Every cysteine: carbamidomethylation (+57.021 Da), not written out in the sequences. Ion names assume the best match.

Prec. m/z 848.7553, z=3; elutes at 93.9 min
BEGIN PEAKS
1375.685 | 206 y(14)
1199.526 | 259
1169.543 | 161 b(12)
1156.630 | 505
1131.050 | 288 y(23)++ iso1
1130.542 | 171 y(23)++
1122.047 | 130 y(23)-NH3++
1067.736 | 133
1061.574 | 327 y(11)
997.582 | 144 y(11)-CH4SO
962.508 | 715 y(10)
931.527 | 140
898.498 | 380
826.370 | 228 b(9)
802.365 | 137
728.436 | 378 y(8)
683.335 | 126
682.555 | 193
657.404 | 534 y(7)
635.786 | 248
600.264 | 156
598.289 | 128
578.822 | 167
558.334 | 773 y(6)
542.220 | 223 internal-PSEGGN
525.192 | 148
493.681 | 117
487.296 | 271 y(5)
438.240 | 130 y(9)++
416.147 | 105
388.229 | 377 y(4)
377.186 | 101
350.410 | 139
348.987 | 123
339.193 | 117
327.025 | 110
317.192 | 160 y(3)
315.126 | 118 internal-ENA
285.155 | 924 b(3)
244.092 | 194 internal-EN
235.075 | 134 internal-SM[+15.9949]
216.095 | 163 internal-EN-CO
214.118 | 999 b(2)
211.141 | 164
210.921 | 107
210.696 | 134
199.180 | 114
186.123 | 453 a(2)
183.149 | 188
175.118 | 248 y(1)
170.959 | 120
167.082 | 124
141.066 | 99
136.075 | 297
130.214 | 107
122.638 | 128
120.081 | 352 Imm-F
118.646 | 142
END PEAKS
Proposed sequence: NVAPSEGGNPFVENAVSM[+15.9949]AVAVAAAR
Conf.: near certain
PTMs: oxidation on M18
Calculated monoisotopic mass: 2543.2438 Da
Error: +0.1 ppm
Matched intensity: 63%
Bonds covered: 14 of 25
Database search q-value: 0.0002
Source protein: phosphomevalonate kinase (MARPO_0108s0066, A0A2R6WCY0)
Neutral mass: 2543.244 Da
Stretches of unproven order: N1-V2, P4-N9, P10-V12, E13-A15

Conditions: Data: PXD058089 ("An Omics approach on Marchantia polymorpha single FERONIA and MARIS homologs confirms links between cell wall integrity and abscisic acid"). The sample originates from Marchantia polymorpha. Sample details: run type: fraction series; material: thallus with rhizoids; pooled conditions: Tak-1, Tak-2, Mpfer-1, Mpmri-1; extract: strong cation exchange fractionation; fraction: SCX fraction 6. Digestion protease: trypsin. Fragment spectra were generated by HCD and measured on Q Exactive Plus.